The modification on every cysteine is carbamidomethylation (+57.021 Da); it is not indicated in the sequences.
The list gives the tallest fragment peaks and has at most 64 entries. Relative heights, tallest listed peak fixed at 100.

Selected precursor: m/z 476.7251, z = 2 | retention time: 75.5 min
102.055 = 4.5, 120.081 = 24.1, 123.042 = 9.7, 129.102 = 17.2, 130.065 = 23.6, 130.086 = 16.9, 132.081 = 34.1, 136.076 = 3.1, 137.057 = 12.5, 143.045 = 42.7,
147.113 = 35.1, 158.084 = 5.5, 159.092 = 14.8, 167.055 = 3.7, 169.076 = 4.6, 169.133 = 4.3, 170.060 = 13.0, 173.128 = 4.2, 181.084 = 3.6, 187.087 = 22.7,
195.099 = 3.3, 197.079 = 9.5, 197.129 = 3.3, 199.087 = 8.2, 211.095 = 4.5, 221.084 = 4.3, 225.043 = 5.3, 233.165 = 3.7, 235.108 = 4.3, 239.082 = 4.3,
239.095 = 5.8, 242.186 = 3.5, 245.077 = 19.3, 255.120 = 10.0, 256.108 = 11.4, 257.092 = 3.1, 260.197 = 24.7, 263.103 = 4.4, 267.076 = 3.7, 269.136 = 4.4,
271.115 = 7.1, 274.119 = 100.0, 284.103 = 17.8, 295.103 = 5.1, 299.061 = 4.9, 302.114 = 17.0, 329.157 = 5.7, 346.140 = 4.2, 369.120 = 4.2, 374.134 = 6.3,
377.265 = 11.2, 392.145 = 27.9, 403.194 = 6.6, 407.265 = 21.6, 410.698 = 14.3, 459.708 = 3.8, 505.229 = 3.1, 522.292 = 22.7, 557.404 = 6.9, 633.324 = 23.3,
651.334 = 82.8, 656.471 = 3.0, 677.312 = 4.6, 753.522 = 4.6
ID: DWEDFLK
Estimated probability: 99%
Modifications: none | Formula: C45H61N9O14 | Monoisotopic mass: 951.4338 Da | Explained intensity: 59% | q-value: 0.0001 | From protein: Variant sh3 domain containing protein (EHI_054800, C4M2J9) | Protein's organism: Entamoeba histolytica | Neutral mass: 951.436 Da | Residues the ladder does not order: D1-W2
Peak assignments:
mz,ion
102.055,Imm-E
120.081,Imm-F
129.102,y1-H2O
130.086,y1-NH3
147.113,y1
159.092,Imm-W
235.108,internal-DF-CO
242.186,y2-H2O
245.077,internal-ED
260.197,y2
263.103,internal-DF
274.119,a2
284.103,b2-H2O
302.114,b2
374.134,internal-EDF-H2O
392.145,internal-EDF
407.265,y3
410.698,y6-NH3^2+
505.229,internal-EDFL
522.292,y4
633.324,y5-H2O
651.334,y5

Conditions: Organism(s): Entamoeba histolytica HM-1:IMSS. Recorded for this sample: strain: HM-1:IMSS; material: trophozoites; genotype: HA-EhRacM overexpression; treatment: DSP crosslinking; medium: BIS medium; extract: anti-HA co-immunoprecipitation eluate. Enzyme: trypsin. The instrument in this experiment was Orbitrap Fusion Lumos.